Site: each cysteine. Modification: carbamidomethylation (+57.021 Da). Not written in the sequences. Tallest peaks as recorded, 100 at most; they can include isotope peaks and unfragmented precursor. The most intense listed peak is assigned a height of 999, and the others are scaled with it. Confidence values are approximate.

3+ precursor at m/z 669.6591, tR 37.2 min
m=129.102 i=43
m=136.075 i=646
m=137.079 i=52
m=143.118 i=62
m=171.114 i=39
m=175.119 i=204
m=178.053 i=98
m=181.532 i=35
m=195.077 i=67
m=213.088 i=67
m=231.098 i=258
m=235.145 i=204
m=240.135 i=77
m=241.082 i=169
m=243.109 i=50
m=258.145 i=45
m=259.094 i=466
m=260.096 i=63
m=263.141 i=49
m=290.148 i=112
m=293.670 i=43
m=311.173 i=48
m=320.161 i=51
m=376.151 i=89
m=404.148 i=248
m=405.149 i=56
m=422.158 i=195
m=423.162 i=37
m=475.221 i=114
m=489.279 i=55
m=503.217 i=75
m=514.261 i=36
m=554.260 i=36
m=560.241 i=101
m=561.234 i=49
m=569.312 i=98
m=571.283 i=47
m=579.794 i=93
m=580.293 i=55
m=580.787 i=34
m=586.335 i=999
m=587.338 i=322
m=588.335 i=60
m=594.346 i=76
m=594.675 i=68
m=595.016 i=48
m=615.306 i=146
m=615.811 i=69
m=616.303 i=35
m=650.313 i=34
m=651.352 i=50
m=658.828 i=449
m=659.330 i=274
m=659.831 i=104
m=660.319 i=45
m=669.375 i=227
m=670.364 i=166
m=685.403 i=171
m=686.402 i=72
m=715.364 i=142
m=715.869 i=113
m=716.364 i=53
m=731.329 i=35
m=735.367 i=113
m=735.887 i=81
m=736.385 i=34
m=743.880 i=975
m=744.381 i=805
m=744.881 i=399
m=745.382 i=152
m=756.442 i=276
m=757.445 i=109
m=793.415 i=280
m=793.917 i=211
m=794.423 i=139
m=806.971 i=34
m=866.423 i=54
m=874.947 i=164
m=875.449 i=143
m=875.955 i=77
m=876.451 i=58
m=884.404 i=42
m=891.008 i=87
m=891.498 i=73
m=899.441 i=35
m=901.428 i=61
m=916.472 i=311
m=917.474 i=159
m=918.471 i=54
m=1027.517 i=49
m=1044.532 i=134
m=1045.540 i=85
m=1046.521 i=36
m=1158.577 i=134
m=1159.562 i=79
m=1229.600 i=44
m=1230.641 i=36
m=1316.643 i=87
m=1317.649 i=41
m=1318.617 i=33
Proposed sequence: EEYVGLSANQCAVPAKDR
Confidence: 99%
Alternative assignments: none in contention
Molecular formula: C84H135N25O30S
Intensity explained: 84%
Protein: Trefoil factor 3 (TFF3, Q07654)
Organism: Homo sapiens
Annotation:
- 586.34: y5
- 743.88: y14++
- 744.38: y14++ isotope
- 136.08: Y immonium
- 259.09: b2
- 658.83: y12++
- 744.88: y14++ 2nd isotope
- 587.34: y5 isotope
- 916.47: y8
- 793.42: y15++
- 756.44: y7
- 659.33: y12++ isotope
- 231.10: a2
- 404.15: b3-H2O
- 793.92: y15++ isotope
- 235.15: internal-YV-CO
- 175.12: y1
- 422.16: b3
- 685.40: y6
- 241.08: b2-H2O
- 874.95: y16++
- 917.47: y8 isotope
- 745.38: y14++ 3rd isotope
- 615.31: y11++
- 875.45: y16++ isotope
- 715.36: y13++
- 794.42: y15++ 2nd isotope
- 1044.53: y9
- 1158.58: y10
- 715.87: y13++ isotope
- 735.37: y14-NH3++
- 290.15: y2
- 757.45: y7 isotope
- 659.83: y12++ 2nd isotope
- 560.24: b5-H2O
- 569.31: y5-NH3
- 579.79: y10++
- 1316.64: y12
- 1045.54: y9 isotope
- 875.96: y16++ 2nd isotope
- 240.14: internal-GLS-H2O
- 503.22: b4-H2O
- 686.40: y6 isotope
- 615.81: y11++ isotope
- 260.10: b2 isotope
- 143.12: internal-GL-CO
- 876.45: y16++ 3rd isotope
- 405.15: b3-H2O isotope
- 489.28: y4
- 580.29: y10++ isotope
- 866.42: y16-NH3++
- 918.47: y8 2nd isotope
- 137.08: Y immonium isotope
- 320.16: internal-YVG
- 243.11: internal-NQ
- 263.14: internal-YV
- 571.28: y10-NH3++
- 258.15: internal-GLS
- 1229.60: y11
- 293.67: y5++
- 1317.65: y12 isotope
- 171.11: internal-GL
- 423.16: b3 isotope
- 514.26: y9-NH3++
- 899.44: y8-NH3
- 650.31: y12-NH3++

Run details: The sample derives from Homo sapiens. The protease here was trypsin. Setup: Orbitrap Eclipse, HCD.